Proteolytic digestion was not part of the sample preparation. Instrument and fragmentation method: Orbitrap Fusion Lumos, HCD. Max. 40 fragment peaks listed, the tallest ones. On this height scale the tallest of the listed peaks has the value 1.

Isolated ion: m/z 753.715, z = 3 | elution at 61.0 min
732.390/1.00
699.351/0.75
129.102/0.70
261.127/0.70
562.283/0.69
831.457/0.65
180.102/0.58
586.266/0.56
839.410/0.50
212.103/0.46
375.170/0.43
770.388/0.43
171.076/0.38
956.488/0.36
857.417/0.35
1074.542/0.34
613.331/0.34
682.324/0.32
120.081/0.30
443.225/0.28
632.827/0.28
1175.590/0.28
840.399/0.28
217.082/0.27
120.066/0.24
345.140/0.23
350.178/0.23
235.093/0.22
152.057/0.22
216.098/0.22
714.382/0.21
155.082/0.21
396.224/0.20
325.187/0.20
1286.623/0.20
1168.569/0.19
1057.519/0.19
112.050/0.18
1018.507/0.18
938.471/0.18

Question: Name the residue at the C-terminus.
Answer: T, that is, threonine.

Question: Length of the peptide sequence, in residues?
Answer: It has 21 residues.

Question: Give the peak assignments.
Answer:
  120.066 y1 +T
  235.093 y2 +D
  562.283 y5 +KQA
  732.390 y7 +GL
  831.457 y8 +V
  1074.542 y10 +NE
  1175.590 y11 +T
  261.127 b2 +LM(ox)
  375.170 b3 +N
  586.266 b5 +PN
  699.351 b6 +I
  770.388 b7 +A
  857.417 b8 +S
  956.488 b9 +V
  217.082 y2-H2O
  714.382 y7-H2O
  1057.519 y10-NH3
  1286.623 y12-NH3
  682.324 b6-NH3
  839.410 b8-H2O
  840.399 b8-NH3
  938.471 b9-H2O
  1168.569 b11-NH3
  212.103 internal NP
  216.098 internal TN
  325.187 internal PNI
  345.140 internal TNE
  396.224 internal PNIA
  443.225 internal VQTN

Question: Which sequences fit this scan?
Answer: LM(ox)NPNIASVQTNEVGLKQADT (almost certain)

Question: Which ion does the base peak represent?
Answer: The annotation at m/z 732.390 is y7, which stands for the last 7 residues (GLKQADT), charge 1+.

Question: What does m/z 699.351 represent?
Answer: The peak at m/z 699.351 belongs to b6, i.e. the first 6 residues (LMNPNI), charge 1+.

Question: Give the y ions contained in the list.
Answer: y1, y2, y5, y7, y8, y10 and y11.